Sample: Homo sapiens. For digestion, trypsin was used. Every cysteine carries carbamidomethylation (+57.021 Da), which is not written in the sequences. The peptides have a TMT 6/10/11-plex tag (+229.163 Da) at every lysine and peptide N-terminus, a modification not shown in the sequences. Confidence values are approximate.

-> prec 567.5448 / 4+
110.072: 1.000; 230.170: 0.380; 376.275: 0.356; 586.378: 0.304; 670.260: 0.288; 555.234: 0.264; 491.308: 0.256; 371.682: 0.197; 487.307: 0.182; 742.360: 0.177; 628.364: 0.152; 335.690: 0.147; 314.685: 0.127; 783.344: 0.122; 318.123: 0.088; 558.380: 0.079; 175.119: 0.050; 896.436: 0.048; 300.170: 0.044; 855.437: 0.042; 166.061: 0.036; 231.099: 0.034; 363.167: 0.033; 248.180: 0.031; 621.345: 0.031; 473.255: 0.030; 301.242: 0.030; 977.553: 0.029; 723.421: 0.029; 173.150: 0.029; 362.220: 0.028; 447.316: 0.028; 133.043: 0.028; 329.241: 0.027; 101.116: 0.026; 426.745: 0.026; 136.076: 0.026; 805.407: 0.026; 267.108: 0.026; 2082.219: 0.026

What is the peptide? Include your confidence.
* VTGVHEEATEEDIHDK (very strong)

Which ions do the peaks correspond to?
376.275 -> y(1), 491.308 -> y(2), 628.364 -> y(3), 314.685 -> y(3)(2+), 329.241 -> b(1), 487.307 -> b(3), 586.378 -> b(4), 362.220 -> b(5)(2+), 426.745 -> b(6)(2+), 301.242 -> a(1), 558.380 -> a(4), 231.099 -> int(TE), 267.108 -> int(HE), 110.072 -> imm H, 230.170 -> intact tag

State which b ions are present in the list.
b1, b3, b4, b5 and b6.

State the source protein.
RNA-binding protein 8A (RBM8A, Q9Y5S9), residues 77 to 92.

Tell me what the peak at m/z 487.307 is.
The m/z 487.307 peak is b(3), meaning the first 3 residues (VTG), charge 1+.